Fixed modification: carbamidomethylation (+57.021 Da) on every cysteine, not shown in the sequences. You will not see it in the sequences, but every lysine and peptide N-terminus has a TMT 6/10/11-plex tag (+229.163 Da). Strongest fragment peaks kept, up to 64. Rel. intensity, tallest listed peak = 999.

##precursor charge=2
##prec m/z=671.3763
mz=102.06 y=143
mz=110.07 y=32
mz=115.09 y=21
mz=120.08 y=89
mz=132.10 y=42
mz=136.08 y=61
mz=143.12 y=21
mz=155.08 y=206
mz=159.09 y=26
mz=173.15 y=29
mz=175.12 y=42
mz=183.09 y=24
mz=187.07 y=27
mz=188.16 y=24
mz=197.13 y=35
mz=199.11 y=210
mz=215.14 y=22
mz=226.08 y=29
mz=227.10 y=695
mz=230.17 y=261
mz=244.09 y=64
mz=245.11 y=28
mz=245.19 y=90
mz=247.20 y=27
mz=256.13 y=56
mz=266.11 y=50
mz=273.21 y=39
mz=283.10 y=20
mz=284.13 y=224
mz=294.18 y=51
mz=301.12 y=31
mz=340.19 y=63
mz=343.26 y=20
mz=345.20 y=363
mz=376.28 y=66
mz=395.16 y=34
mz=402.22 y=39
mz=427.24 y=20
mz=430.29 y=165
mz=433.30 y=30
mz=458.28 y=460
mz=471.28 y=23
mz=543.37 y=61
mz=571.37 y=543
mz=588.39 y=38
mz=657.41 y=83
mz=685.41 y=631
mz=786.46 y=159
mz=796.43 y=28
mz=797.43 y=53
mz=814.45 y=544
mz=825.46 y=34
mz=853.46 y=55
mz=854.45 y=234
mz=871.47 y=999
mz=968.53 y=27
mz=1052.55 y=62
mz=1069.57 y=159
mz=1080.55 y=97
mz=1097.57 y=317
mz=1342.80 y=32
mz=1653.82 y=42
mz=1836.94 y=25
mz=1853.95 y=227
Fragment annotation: 871.47: b6 | 227.10: internal-PE | 685.41: b4 | 814.45: b5 | 571.37: b3 | 458.28: b2 | 345.20: b1 | 1097.57: b8 | 230.17: cleaved tag | 854.45: b6-NH3 | 284.13: internal-EGP | 199.11: internal-PE-CO | 155.08: internal-GP | 430.29: a2 | 786.46: a5 | 1069.57: a8 | 102.06: imm(E) | 1080.55: b8-NH3 | 245.19: y2 | 657.41: a4 | 244.09: internal-NE | 340.19: internal-PEI | 543.37: a3 | 853.46: b6-H2O | 797.43: b5-NH3 | 266.11: internal-EGP-H2O | 132.10: y1 | 301.12: internal-NEG | 226.08: internal-NE-H2O | 187.07: internal-EG | 968.53: b7 | 471.28: y4 | 283.10: internal-NEG-H2O
Suggested sequence: DILNEGPEIL (prob. 99%)
Chemical formula: C57[13C]4H101N12[15N]O20 | Calculated monoisotopic mass: 1340.7390 Da | Mass error: -0.7 ppm | Share of listed intensity explained: 84% | Backbone bonds with an ion: 9 of 9 | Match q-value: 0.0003 | Precursor neutral mass: 1340.738 Da | Specificity: one end was not made by the enzyme | Residues whose order the peaks leave open: none

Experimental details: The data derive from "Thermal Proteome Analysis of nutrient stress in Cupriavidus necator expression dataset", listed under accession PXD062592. In terms of species, the sample is from Cupriavidus necator H16. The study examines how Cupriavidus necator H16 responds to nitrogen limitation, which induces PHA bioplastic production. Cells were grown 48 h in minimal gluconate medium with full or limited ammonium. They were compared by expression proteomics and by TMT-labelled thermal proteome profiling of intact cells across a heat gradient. Experimental condition: strain: H16; material: cells. Proteins were cut into peptides with trypsin. The measurements were made on Q Exactive. Where isotope peaks gave a fragment's charge, it was converted to its singly charged m/z.